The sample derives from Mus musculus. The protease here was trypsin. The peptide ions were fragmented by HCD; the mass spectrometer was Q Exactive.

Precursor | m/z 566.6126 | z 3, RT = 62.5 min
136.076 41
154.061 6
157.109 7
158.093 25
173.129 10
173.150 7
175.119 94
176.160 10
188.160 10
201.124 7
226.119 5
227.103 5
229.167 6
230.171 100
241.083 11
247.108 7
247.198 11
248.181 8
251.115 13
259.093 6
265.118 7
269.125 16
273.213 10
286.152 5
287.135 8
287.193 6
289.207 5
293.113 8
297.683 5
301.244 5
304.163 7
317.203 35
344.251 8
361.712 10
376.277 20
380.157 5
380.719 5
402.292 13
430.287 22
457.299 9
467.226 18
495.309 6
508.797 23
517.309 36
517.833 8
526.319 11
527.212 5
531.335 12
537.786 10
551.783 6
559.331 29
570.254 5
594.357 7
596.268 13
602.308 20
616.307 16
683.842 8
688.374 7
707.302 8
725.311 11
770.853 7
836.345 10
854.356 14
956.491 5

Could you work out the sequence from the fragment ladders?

Precursor m/z 566.6126, charge 3+, neutral mass 1696.816 Da.

y ions: C-terminus first, starting mass water plus a proton (19.018):
y1 175.119: +156.101 = R
y2 304.163: +129.044 = maybe E
y3 467.226: +163.063 = Y
y4 596.268: +129.042 = E
y5 725.311: +129.043 = E
y6 854.356: +129.045 = E
Taking the last y ion from MH+ leaves 843.47 = an open gap

b series, read from the N-terminus, starting from a proton (1.007):
b1 317.203: +316.196 = S with the terminal +229.16
b2 430.287: +113.084 = L/I
b3 559.331: +129.044 = E
b4 688.374: +129.043 = E

Across the two ladders, b 688.374 to the complement of y 854.356: 156.10 = R

These singly charged ions give only part of the sequence: [+229.1629]-SLEEREEEY<gap 129.044>R. Each L may be isoleucine.

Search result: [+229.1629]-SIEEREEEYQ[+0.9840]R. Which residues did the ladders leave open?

- Q[+0.9840]: calculated 129.043, observed 129.044
The whole peptide comes to 1696.811 Da, against 1696.816 measured.

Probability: 99%
Labelled peaks:
136.076 imm Y
157.109 y1-18
158.093 y1-17
175.119 y1
230.171 tag ion
241.083 int EE-18
259.093 int EE
265.118 int EY-28
286.152 y2-18
287.135 y2-17
289.207 a1
293.113 int EY
304.163 y2
317.203 b1
402.292 a2
430.287 b2
467.226 y3
531.335 a3
551.783 b7^2+
559.331 b3
570.254 y8^2+
596.268 y4
616.307 b8^2+
688.374 b4
707.302 y5-18
725.311 y5
836.345 y6-18
854.356 y6
956.491 b6-17